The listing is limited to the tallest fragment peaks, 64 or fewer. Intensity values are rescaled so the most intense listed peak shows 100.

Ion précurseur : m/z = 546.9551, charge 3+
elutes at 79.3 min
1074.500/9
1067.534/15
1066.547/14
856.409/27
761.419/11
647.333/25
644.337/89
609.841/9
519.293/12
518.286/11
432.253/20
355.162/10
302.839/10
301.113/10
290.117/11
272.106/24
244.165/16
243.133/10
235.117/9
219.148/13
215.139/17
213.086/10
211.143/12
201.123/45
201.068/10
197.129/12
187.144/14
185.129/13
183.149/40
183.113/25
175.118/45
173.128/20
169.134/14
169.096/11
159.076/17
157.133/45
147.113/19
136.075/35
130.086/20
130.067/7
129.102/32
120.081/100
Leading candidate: ALMSAVPIPDPDKER, strong, 90%
Mods: none; Molecular formula: C71H119N19O23S; Calculated mass: 1637.8447 Da; Share of listed intensity explained: 31%; Bonds covered: 6 of 14; Order taken from the database: A1-L2, M3-V6, P7-I8, P9-D10, P11-D12, K13-E14
Labelled peaks: 175.118 -> y1, 432.253 -> y3, 644.337 -> y5, 856.409 -> y7, 1066.547 -> y9, 185.129 -> b2, 157.133 -> a2, 272.106 -> internal MSA-H2O, 290.117 -> internal MSA

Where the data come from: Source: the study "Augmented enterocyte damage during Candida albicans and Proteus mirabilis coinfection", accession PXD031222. Species in the dataset: Candida albicans and Proteus mirabilis HI4320. Recorded for this sample: strain: HI4320; medium: KBM cell culture medium; treatment: none (unconditioned medium); time: 5 h. Digested with trypsin. Data acquired on Q Exactive HF.